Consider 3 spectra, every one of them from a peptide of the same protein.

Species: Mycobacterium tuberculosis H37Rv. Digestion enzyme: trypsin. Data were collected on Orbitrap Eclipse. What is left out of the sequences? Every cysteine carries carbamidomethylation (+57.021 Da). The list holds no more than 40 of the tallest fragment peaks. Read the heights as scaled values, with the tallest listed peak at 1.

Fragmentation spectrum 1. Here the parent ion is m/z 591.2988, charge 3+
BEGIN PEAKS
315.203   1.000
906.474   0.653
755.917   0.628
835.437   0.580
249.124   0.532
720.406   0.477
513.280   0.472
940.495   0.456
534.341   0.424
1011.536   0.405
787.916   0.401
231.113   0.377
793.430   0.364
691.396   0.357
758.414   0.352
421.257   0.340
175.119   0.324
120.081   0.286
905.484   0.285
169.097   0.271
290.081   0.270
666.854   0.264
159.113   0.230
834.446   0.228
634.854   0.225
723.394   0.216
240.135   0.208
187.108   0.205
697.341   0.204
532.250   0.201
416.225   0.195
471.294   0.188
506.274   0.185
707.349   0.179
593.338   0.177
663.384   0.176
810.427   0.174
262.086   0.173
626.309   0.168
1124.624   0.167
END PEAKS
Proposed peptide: VSATCELAFGQHGVPAK (confidence 99%)
Ions assigned:
m/z 120.081: immonium F
m/z 159.113: a2
m/z 169.097: b2-H2O
m/z 187.108: b2
m/z 240.135: b3-H2O
m/z 315.203: y3
m/z 471.294: y5
m/z 506.274: y10++
m/z 707.349: y13++
m/z 793.430: y8
m/z 940.495: y9
m/z 1011.536: y10
m/z 1124.624: y11

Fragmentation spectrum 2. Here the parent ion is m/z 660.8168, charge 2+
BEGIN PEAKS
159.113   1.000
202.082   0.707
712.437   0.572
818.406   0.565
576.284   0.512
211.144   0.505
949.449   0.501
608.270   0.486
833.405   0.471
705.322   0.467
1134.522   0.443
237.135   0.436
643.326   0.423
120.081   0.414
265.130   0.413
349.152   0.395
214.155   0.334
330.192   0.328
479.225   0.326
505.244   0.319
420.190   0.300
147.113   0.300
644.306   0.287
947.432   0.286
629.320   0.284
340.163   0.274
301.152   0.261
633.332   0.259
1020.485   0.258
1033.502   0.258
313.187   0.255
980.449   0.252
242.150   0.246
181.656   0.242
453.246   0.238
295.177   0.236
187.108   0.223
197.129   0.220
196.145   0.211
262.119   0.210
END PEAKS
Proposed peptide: SVNAMLEAGWDK (confidence 99%)
Ions assigned:
m/z 147.113: y1
m/z 159.113: a2
m/z 187.108: b2
m/z 301.152: b3
m/z 505.244: y4
m/z 576.284: y5
m/z 705.322: y6
m/z 818.406: y7
m/z 949.449: y8
m/z 1020.485: y9
m/z 1134.522: y10

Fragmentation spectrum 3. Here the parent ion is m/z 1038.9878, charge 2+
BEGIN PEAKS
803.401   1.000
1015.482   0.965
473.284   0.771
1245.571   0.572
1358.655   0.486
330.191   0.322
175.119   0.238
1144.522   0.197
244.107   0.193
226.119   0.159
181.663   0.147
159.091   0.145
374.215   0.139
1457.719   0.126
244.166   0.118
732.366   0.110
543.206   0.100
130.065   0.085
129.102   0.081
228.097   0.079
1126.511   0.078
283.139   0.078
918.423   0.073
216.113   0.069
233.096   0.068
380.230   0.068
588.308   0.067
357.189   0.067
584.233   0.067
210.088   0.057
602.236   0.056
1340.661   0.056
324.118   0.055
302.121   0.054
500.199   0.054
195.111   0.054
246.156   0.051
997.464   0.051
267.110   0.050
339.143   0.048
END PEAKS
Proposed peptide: GWGSTMVLTEPDAGSDVGAAR (confidence 99%)
Ions assigned:
m/z 159.091: immonium W
m/z 175.119: y1
m/z 216.113: a2
m/z 233.096: TM internal
m/z 244.107: b2
m/z 246.156: y2
m/z 357.189: y4-NH3
m/z 374.215: y4
m/z 473.284: y5
m/z 543.206: PDAGSD internal
m/z 588.308: y6
m/z 602.236: b6-H2O
m/z 732.366: y8
m/z 803.401: y9
m/z 918.423: y10
m/z 997.464: y11-H2O
m/z 1015.482: y11
m/z 1126.511: y12-H2O
m/z 1144.522: y12
m/z 1245.571: y13
m/z 1358.655: y14
m/z 1457.719: y15

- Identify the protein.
  Broad-specificity linear acyl-CoA dehydrogenase FadE5 (fadE5, O53666).

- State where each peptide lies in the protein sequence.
  SVNAMLEAGWDK (83-94), GWGSTMVLTEPDAGSDVGAAR (157-177), VSATCELAFGQHGVPAK (263-279).

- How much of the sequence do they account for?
  They cover 8% of the protein, 50 of its 611 residues.